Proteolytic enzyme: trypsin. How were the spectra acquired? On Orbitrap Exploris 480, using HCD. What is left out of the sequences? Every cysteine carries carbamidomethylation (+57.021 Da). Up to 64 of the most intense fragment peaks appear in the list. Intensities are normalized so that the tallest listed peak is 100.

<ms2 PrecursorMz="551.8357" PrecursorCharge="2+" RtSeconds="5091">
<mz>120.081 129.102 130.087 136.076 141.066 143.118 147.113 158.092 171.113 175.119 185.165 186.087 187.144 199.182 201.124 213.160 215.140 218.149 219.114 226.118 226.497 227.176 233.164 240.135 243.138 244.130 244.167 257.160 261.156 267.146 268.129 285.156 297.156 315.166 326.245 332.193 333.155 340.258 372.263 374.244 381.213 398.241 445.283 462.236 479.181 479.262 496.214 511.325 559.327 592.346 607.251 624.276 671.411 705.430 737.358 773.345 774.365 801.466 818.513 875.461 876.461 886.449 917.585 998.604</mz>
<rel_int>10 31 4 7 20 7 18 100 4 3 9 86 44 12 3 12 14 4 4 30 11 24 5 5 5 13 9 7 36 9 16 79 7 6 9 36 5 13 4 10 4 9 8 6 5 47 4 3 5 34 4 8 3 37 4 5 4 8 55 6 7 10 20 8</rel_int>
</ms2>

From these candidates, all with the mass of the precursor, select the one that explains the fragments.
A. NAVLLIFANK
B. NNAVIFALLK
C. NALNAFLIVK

A; NAVLLIFANK. In terms of matched b and y ions, the counts are 12 for A, 1 for B and 3 for C.

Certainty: 99%
Fragment matches: 120.081 -> F immonium, 129.102 -> y1-18, 130.087 -> y1-17, 143.118 -> int AV-28, 147.113 -> y1, 158.092 -> a2, 171.113 -> int AV, 185.165 -> int VL-28, 186.087 -> b2, 199.182 -> int LL-28, 213.160 -> int VL, 219.114 -> int FA, 227.176 -> int LL, 244.130 -> y2-17, 257.160 -> a3, 261.156 -> y2, 267.146 -> b3-18, 268.129 -> b3-17, 285.156 -> b3, 315.166 -> y3-17, 326.245 -> int VLL, 332.193 -> y3, 333.155 -> int FAN, 340.258 -> int LLI, 374.244 -> int LIF, 381.213 -> b4-17, 398.241 -> b4, 445.283 -> int LIFA, 462.236 -> y4-17, 479.262 -> y4, 511.325 -> b5, 592.346 -> y5, 705.430 -> y6, 818.513 -> y7, 917.585 -> y8